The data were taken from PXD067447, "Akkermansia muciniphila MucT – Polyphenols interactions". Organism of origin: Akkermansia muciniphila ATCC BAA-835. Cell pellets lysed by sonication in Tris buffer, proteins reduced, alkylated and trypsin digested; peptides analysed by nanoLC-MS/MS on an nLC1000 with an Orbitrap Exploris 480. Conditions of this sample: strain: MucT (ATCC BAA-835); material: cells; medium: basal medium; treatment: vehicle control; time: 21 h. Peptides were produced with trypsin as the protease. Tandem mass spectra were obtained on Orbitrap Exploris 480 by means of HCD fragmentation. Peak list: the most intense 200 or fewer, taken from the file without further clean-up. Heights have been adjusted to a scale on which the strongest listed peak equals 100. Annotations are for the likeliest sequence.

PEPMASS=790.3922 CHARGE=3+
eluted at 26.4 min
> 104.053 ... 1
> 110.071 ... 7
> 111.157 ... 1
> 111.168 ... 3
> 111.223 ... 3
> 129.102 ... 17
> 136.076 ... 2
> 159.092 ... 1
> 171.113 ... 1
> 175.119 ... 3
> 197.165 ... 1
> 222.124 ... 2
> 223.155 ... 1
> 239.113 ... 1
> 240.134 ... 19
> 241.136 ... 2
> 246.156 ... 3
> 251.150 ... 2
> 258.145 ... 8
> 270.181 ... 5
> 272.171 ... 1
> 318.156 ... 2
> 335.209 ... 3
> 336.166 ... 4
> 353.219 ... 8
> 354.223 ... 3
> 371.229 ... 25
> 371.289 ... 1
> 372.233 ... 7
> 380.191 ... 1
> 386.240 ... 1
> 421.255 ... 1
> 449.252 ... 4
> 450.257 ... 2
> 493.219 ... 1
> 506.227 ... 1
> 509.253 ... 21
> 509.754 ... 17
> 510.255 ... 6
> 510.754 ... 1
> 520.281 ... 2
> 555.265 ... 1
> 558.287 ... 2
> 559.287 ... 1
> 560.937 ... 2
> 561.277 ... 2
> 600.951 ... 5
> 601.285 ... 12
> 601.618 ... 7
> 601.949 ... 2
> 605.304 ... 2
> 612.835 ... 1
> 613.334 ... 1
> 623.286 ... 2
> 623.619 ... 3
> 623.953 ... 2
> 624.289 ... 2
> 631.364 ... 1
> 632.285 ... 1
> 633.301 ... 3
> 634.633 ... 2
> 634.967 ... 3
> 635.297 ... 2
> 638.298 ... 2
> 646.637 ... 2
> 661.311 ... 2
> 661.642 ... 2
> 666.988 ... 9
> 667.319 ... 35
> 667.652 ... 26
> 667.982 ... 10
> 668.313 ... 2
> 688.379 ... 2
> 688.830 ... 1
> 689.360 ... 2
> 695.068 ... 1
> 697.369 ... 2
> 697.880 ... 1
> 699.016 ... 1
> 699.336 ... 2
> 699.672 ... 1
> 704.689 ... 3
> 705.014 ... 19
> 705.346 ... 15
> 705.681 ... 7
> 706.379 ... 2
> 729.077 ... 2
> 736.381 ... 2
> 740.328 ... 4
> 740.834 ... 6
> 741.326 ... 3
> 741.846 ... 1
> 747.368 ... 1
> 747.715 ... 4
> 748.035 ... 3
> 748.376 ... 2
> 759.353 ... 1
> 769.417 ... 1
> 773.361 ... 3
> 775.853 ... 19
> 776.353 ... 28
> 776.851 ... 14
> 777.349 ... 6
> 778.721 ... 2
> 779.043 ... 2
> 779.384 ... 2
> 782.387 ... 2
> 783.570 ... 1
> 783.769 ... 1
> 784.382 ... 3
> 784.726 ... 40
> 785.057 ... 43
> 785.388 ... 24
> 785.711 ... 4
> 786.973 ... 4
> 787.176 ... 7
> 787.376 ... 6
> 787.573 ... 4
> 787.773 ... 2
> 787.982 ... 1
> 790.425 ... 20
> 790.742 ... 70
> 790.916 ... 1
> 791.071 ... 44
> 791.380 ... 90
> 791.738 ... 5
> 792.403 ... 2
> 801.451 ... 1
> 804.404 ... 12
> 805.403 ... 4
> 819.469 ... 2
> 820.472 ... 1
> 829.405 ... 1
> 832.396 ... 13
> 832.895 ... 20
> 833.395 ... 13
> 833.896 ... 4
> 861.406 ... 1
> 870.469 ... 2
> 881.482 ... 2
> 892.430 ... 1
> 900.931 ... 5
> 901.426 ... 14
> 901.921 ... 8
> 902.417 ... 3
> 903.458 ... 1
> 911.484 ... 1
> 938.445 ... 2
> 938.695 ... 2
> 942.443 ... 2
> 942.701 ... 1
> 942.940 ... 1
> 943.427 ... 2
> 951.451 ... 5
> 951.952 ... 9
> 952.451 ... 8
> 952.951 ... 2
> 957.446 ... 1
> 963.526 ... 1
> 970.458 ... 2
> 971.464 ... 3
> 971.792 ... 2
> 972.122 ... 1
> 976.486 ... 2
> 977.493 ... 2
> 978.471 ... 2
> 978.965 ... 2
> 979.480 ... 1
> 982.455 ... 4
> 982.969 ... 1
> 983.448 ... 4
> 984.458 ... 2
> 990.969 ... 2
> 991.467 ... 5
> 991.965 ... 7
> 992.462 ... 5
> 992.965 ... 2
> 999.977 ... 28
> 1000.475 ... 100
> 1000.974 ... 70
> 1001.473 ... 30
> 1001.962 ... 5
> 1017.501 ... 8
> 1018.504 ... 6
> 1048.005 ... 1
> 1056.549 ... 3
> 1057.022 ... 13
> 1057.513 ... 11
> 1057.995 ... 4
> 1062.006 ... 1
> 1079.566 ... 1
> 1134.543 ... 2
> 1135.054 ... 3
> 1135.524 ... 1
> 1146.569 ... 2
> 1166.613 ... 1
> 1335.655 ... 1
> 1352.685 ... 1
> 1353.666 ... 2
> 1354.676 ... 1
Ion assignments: {"175.119": "y1", "633.301": "y5", "1017.501": "y9", "509.253": "y9^2", "632.285": "y11^2", "688.830": "y12^2", "740.328": "y13^2", "775.853": "y14^2", "832.396": "y15^2", "900.931": "y16^2", "951.451": "y17^2", "999.977": "y18^2", "666.988": "y18^3", "258.145": "b2", "371.229": "b3", "706.379": "b6", "819.469": "b7", "1352.685": "b12", "829.405": "y7-NH3", "1000.475": "y9-NH3", "623.286": "y11-H2O^2", "942.443": "y17-H2O^2", "990.969": "y18-H2O^2", "991.467": "y18-NH3^2", "1048.005": "y19-NH3^2", "240.134": "b2-H2O", "353.219": "b3-H2O", "688.379": "b6-H2O", "689.360": "b6-NH3", "801.451": "b7-H2O", "976.486": "b9-NH3", "1335.655": "b12-NH3", "784.382": "parent-H2O^3", "784.726": "parent-NH3^3", "223.155": "internal HI-CO", "239.113": "internal TH", "251.150": "internal HI", "318.156": "internal PTH-H2O", "336.166": "internal PTH", "449.252": "internal LPTH", "104.053": "M immonium", "110.071": "H immonium", "159.092": "W immonium", "241.136": "b2-H2O 13C", "354.223": "b3-H2O 13C", "372.233": "b3 13C", "450.257": "internal LPTH 13C", "509.754": "y9^2 13C", "510.255": "y9^2 13C2", "510.754": "y9^2 13C3", "740.834": "y13^2 13C", "776.353": "y14^2 13C", "776.851": "y14^2 13C2", "777.349": "y14^2 13C3", "785.057": "parent-NH3^3 13C", "785.388": "parent-NH3^3 13C2", "820.472": "b7 13C", "832.895": "y15^2 13C", "833.395": "y15^2 13C2", "833.896": "y15^2 13C3", "942.940": "y17-H2O^2 13C", "951.952": "y17^2 13C", "952.451": "y17^2 13C2", "952.951": "y17^2 13C3", "977.493": "b9-NH3 13C", "991.965": "y18-NH3^2 13C", "992.462": "y18-NH3^2 13C2", "992.965": "y18-NH3^2 13C3", "1001.473": "y9-NH3 13C", "1018.504": "y9 13C"}
Candidate: EKLPTHIACIMDGNGRWANSR
Assignment confidence: 99%
Mods: none
Formula: C100H161N33O30S2
Calculated monoisotopic mass: 2368.1529 Da
Share of listed intensity explained: 47%
Cleavages seen: 12 of 20
Species: Akkermansia muciniphila
Neutral mass: 2368.155 Da
Order not shown by the fragments: E1-K2, M11-D12, G13-R16, W17-S20